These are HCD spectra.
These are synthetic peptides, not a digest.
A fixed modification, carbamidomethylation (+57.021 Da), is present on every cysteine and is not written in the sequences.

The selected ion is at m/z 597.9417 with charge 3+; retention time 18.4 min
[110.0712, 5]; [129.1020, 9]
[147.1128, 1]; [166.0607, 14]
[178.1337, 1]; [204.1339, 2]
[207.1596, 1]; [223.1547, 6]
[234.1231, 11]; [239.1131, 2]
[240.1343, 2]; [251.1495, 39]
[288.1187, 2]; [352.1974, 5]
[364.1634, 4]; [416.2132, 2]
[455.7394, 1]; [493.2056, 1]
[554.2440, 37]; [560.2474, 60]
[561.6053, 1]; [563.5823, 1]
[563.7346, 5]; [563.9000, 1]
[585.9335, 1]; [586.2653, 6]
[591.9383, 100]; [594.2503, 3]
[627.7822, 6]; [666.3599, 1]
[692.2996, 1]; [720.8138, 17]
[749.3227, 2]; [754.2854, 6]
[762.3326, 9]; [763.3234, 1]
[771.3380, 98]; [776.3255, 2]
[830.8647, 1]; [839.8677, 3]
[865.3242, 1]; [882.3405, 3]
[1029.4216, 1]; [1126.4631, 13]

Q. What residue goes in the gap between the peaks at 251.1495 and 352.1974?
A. Spacing 101.0479 -> threonine (T), residue mass 101.0477.

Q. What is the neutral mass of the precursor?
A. 1790.803 Da. Working: subtract the proton mass 1.00728 from the m/z, then multiply by 3.

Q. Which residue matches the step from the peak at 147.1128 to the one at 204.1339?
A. Observed difference: 57.0211. Matching residue: glycine (G). Residue mass: 57.0215.

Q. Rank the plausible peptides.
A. IHTGEKPFQCTECGK (confident)

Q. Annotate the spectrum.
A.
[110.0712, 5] immonium H; [129.1020, 9] y1-H2O
[147.1128, 1] y1; [166.0607, 14] n/a
[178.1337, 1] n/a; [204.1339, 2] y2
[207.1596, 1] n/a; [223.1547, 6] a2
[234.1231, 11] n/a; [239.1131, 2] int HT
[240.1343, 2] n/a; [251.1495, 39] b2
[288.1187, 2] int TGE; [352.1974, 5] b3
[364.1634, 4] y3; [416.2132, 2] int TGEK
[455.7394, 1] b8²⁺; [493.2056, 1] y4
[554.2440, 37] n/a; [560.2474, 60] y14³⁺
[561.6053, 1] n/a; [563.5823, 1] n/a
[563.7346, 5] y9²⁺; [563.9000, 1] n/a
[585.9335, 1] n/a; [586.2653, 6] n/a
[591.9383, 100] prec-H2O³⁺; [594.2503, 3] y5
[627.7822, 6] y10²⁺; [666.3599, 1] b6
[692.2996, 1] y11²⁺; [720.8138, 17] y12²⁺
[749.3227, 2] n/a; [754.2854, 6] y6
[762.3326, 9] y13-H2O²⁺; [763.3234, 1] n/a
[771.3380, 98] y13²⁺; [776.3255, 2] n/a
[830.8647, 1] y14-H2O²⁺; [839.8677, 3] y14²⁺
[865.3242, 1] n/a; [882.3405, 3] y7
[1029.4216, 1] n/a; [1126.4631, 13] y9